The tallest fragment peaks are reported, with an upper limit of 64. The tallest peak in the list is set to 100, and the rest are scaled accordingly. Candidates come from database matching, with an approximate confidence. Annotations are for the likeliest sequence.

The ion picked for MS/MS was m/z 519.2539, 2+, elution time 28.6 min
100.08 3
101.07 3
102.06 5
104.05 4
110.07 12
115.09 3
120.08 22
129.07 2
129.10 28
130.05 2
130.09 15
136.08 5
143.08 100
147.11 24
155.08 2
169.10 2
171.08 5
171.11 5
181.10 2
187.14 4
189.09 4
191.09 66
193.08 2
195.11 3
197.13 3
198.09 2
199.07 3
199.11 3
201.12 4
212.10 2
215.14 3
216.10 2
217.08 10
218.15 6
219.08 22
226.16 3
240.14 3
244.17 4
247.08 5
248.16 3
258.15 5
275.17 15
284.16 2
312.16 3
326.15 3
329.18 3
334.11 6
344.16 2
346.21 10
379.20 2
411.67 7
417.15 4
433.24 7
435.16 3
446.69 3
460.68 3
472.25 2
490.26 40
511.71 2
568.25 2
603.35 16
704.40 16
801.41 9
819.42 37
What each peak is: [(147.11, "y(1) +K"), (218.15, "y(2) +A"), (275.17, "y(3) +G"), (346.21, "y(4) +A"), (433.24, "y(5) +S"), (490.26, "y(6) +G"), (603.35, "y(7) +L"), (704.40, "y(8) +T"), (819.42, "y(9) +D"), (219.08, "b(2) +SM"), (334.11, "b(3) +D"), (435.16, "b(4) +T"), (129.10, "y(1)-18"), (130.09, "y(1)-17"), (201.12, "y(2)-17"), (258.15, "y(3)-17"), (329.18, "y(4)-17"), (472.25, "y(6)-18"), (801.41, "y(9)-18"), (417.15, "b(4)-18"), (191.09, "a(2)"), (101.07, "internal AG-28"), (129.07, "internal AG"), (171.11, "internal LG"), (187.14, "internal TL-28"), (189.09, "internal DT-28"), (197.13, "internal TL-18"), (198.09, "internal GSA-18"), (199.07, "internal DT-18"), (215.14, "internal TL"), (216.10, "internal GSA"), (217.08, "internal DT"), (247.08, "internal MD"), (104.05, "imm(M)")]
Best hit: SMDTLGSAGAK - 99%
Calculated mass: 1036.4859 Da
Precursor mass error: +7.1 ppm
Share of listed intensity explained: 64%
Backbone bonds with an ion: 9 of 10
Neutral mass: 1036.493 Da

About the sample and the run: Sample: Homo sapiens. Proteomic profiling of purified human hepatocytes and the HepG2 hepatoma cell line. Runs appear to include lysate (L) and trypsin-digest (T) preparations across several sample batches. Experimental condition: method: Q Exactive, LC-MS/MS. The fragmentation method was HCD.